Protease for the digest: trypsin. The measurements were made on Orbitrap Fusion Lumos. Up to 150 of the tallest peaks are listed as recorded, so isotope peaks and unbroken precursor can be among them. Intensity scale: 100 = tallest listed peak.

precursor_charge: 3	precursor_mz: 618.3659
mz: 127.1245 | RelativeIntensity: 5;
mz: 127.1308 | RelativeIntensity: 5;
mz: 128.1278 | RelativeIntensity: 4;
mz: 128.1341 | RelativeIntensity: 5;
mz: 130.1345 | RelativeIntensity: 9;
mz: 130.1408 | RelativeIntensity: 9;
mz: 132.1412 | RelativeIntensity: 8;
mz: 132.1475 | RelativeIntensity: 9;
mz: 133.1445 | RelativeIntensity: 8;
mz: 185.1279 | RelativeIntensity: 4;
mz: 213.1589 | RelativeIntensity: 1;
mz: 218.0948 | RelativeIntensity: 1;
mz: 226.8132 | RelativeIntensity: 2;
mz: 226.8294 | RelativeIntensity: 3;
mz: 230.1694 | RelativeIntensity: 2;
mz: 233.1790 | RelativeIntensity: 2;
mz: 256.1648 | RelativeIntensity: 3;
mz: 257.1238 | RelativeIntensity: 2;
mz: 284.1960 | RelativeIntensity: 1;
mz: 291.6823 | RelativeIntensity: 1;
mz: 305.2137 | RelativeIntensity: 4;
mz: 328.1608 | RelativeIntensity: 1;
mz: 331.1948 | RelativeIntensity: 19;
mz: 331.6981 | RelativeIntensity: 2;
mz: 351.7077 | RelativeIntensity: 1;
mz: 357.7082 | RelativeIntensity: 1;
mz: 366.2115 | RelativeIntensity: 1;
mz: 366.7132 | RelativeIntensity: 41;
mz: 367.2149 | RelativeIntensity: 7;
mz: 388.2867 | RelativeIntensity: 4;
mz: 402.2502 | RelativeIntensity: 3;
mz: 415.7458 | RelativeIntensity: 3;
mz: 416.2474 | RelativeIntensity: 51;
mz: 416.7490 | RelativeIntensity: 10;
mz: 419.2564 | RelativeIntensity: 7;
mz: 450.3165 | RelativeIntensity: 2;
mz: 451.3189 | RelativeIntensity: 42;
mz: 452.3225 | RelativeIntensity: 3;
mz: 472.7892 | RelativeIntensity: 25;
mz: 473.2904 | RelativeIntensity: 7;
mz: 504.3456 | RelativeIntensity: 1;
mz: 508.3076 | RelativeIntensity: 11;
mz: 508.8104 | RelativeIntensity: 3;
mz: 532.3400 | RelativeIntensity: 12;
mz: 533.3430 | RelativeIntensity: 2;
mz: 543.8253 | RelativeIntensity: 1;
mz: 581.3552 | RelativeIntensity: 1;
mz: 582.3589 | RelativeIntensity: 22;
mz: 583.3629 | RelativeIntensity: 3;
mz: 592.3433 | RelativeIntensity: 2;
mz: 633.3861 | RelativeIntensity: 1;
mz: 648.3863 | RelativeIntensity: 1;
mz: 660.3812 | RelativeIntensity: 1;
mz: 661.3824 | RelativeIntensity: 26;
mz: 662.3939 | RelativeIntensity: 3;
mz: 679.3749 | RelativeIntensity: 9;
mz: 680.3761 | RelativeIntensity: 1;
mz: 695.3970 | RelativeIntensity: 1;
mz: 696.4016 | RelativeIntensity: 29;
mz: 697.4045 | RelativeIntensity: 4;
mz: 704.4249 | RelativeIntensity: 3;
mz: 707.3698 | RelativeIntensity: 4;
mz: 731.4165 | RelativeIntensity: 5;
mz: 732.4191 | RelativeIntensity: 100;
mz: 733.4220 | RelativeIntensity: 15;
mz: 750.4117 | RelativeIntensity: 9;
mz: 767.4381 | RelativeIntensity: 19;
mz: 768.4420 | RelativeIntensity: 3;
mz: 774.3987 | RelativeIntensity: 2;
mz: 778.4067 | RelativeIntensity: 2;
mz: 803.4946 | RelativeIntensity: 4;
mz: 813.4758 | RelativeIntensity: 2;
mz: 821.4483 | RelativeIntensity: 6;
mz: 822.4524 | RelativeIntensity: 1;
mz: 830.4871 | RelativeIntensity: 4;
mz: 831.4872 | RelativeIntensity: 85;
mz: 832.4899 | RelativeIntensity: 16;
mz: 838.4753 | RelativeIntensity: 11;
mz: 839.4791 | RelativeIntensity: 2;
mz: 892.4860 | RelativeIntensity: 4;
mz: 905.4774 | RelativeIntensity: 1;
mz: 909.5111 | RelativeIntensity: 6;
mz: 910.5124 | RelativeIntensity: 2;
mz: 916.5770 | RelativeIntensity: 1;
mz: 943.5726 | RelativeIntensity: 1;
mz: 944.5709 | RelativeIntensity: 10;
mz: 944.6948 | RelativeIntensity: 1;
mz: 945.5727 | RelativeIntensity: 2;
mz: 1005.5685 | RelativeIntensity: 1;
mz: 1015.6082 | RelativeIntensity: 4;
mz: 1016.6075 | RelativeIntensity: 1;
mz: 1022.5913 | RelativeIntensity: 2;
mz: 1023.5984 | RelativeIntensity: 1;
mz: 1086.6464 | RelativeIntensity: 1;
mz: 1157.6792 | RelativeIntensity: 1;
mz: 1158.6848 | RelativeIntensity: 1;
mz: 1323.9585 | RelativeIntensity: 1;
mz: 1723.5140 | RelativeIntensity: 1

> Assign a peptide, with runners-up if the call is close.
(+304.21)-NIEAVLAAANMK(+304.21)
Confidence: secure

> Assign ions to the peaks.
127.12 reporter
127.13 reporter
128.13 reporter
128.13 reporter
130.13 reporter
130.14 reporter
132.14 reporter
132.15 reporter
133.14 reporter
185.13 int(LA)
213.16 int(VL)
256.16 int(LAA)
257.12 int(AAN)
284.20 int(AVL)
291.68 y2(2+)
305.21 whole tag
328.16 int(AAAN)
419.26 b1
451.32 y1
452.32 y1 13C
504.35 a2
532.34 b2
533.34 b2 13C
582.36 y2
583.36 y2 13C
633.39 a3
661.38 b3
679.37 y3-NH3
680.38 y3-NH3 13C
696.40 y3
697.40 y3 13C
704.42 a4
732.42 b4
733.42 b4 13C
750.41 y4-NH3
767.44 y4
768.44 y4 13C
803.49 a5
813.48 b5-H2O
821.45 y5-NH3
822.45 y5-NH3 13C
831.49 b5
832.49 b5 13C
838.48 y5
839.48 y5 13C
892.49 y6-NH3
909.51 y6
910.51 y6 13C
916.58 a6
944.57 b6
945.57 b6 13C
1005.57 y7-NH3
1015.61 b7
1016.61 b7 13C
1022.59 y7
1023.60 y7 13C
1086.65 b8
1157.68 b9
1158.68 b9 13C

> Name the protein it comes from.
Putative translation initiation inhibitor (tdcF, Q6MM76), residues 57 to 68.

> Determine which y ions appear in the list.
y1, y2, y3, y4, y5, y6 and y7.

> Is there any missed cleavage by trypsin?
The peptide contains none.